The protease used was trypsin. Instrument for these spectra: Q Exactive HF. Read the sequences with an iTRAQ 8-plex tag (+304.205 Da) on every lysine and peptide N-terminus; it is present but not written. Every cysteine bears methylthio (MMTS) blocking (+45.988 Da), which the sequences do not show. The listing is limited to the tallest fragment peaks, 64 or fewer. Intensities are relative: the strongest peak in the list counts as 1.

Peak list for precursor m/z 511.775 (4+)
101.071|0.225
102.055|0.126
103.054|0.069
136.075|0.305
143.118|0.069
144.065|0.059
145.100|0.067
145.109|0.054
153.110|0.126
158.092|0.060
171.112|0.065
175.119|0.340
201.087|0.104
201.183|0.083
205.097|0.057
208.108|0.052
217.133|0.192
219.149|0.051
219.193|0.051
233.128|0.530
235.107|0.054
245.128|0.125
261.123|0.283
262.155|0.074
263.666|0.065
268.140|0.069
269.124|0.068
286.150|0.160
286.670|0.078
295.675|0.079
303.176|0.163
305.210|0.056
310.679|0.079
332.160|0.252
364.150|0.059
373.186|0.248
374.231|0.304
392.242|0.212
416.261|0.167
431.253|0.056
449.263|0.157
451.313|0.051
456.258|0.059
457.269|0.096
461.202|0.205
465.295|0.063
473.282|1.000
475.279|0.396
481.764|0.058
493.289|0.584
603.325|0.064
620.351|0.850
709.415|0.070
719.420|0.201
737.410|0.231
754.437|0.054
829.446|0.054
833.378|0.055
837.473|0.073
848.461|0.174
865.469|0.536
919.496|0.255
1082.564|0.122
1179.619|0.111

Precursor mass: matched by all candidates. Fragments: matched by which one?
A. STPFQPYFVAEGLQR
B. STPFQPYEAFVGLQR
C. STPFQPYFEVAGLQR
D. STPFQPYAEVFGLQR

STPFQPYAEVFGLQR, candidate D.

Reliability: 99%
Peak identities: 101.07 (imm(Q)); 102.06 (imm(E)); 136.08 (imm(Y)); 143.12 (internal-GL-CO); 158.09 (y1-NH3); 171.11 (internal-GL); 175.12 (y1); 201.09 (internal-AE); 205.10 (internal-FG); 217.13 (internal-PF-CO); 233.13 (internal-PY-CO); 235.11 (internal-YA); 245.13 (internal-PF); 261.12 (internal-PY); 286.15 (y2-NH3); 303.18 (y2); 305.21 (cleaved tag); 310.68 (y5++); 332.16 (internal-PYA); 364.15 (internal-YAE); 373.19 (internal-PFQ); 392.24 (b1); 416.26 (y3); 456.26 (y4-NH3); 461.20 (internal-PYAE); 465.30 (a2); 473.28 (y4); 475.28 (b2-H2O); 493.29 (b2); 603.33 (y5-NH3); 620.35 (y5); 709.42 (a4); 719.42 (y6); 737.41 (b4); 837.47 (a5); 848.46 (y7); 865.47 (b5); 919.50 (y8); 1082.56 (y9); 1179.62 (y10)